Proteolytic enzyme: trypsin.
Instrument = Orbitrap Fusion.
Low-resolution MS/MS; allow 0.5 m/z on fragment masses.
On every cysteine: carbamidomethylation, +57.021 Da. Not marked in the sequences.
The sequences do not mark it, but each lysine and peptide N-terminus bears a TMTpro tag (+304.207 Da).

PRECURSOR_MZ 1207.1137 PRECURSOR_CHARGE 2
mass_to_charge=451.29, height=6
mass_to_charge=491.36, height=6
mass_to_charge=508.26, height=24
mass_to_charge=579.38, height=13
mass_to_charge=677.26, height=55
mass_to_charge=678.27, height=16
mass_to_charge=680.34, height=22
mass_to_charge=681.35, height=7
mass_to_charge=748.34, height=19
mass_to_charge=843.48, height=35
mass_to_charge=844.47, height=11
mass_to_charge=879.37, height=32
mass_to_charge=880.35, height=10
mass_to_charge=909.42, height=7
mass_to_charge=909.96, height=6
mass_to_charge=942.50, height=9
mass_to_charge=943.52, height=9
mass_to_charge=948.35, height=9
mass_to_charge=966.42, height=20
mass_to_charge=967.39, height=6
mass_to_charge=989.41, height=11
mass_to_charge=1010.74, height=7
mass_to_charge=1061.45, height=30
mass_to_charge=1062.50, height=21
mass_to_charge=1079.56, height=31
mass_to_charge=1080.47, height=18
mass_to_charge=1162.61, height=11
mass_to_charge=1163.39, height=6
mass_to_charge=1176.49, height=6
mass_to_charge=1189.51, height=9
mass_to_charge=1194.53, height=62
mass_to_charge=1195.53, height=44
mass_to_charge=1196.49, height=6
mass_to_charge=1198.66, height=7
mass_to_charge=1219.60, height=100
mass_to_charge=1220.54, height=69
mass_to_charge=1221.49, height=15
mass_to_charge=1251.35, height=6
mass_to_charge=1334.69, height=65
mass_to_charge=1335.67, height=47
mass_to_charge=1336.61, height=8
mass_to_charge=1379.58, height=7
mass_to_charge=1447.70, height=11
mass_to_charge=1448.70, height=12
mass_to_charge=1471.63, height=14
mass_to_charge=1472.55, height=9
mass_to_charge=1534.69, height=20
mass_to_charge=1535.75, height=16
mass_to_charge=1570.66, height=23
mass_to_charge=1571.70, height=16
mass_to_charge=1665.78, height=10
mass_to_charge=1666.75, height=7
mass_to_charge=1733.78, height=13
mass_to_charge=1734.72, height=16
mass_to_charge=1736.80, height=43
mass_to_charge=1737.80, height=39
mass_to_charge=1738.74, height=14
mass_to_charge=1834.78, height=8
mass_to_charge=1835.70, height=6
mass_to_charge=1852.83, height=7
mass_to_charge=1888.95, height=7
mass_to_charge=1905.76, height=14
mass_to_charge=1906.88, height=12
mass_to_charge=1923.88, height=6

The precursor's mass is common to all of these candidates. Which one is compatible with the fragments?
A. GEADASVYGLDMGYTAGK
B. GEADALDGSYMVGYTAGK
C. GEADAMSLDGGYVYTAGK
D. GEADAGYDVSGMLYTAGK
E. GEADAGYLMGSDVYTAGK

C

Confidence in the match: secure
Identified fragments: y1 (451.29), y2 (508.26), y3 (579.38), b4 (677.26), b4 iso1 (678.27), y4 (680.34), y4 iso1 (681.35), b5 (748.34), y5 (843.48), y5 iso1 (844.47), b6 (879.37), b6 iso1 (880.35), y6 (942.50), b7-H2O (948.35), b7 (966.42), b7 iso1 (967.39), b8-H2O (1061.45), b8-H2O iso1 (1062.50), b8 (1079.56), b8 iso1 (1080.47), y8 (1162.61), b9-H2O (1176.49), b9 (1194.53), b9 iso1 (1195.53), y9 (1219.60), y9 iso1 (1220.54), y10 (1334.69), y10 iso1 (1335.67), y11 (1447.70), b12 (1471.63), b12 iso1 (1472.55), y12 (1534.69), y12 iso1 (1535.75), b13 (1570.66), b13 iso1 (1571.70), y13 (1665.78), y13 iso1 (1666.75), b14 (1733.78), b14 iso1 (1734.72), y14 (1736.80), y14 iso1 (1737.80), b15 (1834.78), b15 iso1 (1835.70), b16 (1905.76), b16 iso1 (1906.88)